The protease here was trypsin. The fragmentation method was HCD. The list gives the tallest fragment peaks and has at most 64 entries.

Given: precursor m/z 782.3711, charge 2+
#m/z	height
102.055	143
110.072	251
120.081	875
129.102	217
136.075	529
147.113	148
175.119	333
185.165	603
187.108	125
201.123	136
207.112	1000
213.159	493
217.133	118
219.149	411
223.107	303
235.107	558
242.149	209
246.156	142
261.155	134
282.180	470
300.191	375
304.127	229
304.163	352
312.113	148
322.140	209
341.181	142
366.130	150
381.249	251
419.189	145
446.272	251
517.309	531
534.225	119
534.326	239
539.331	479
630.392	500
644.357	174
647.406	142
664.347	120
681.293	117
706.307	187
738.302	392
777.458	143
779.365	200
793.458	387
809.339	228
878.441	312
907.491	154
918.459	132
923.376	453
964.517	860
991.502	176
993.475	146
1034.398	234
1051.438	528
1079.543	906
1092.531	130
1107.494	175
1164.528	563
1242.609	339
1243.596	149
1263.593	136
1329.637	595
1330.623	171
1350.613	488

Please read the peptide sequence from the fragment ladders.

Precursor: m/z 782.3711; charge: 2+; neutral mass: 1562.728 Da.

y-ion series, C-terminus onward, starting at 19.018 (water plus a proton):
y1 175.119: +156.101 = R
y2 246.156: +71.037 = A
y4 446.272: +200.116 = a gap that may be L/I + S, or T + V (this step gives no order)
y5 517.309: +71.037 = A
y6 630.392: +113.083 = L/I
y7 793.458: +163.066 = Y
y8 907.491: +114.033 = N
y9 964.517: +57.026 = G
y10 1079.543: +115.026 = D
y11 1242.609: +163.066 = Y
y12 1329.637: +87.028 = S
From the end of the y ladder to the whole peptide (MH+): 234.10 = a gap that may be A + Y, or F + S, or H + P (this step gives no order)

The b series goes from the N-terminus, and its starting value is a proton (1.007):
b2 235.107: +234.100 = a gap that may be A + Y, or F + S, or H + P (this step gives no order)
b3 322.140: +87.033 = S

These steps get as far as [gap 234.100]SYDGNYLA[gap 200.116]AR, leaving the gaps open. L is written for L/I.

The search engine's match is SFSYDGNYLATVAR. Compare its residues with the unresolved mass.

The gap of 234.100 is SF, calculated 234.100.
The gap of 200.116 is TV, calculated 200.116.
Whole peptide: calculated 1562.737 Da, measured 1562.728.

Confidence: 0.99
Marked peaks: 175.119 y1, 246.156 y2, 446.272 y4, 517.309 y5, 630.392 y6, 793.458 y7, 907.491 y8, 964.517 y9, 1079.543 y10, 1242.609 y11, 1329.637 y12, 235.107 b2, 322.140 b3, 304.127 b3-H2O, 207.112 a2, 201.123 internal TV, 366.130 internal SYD, 120.081 immonium F, 136.075 immonium Y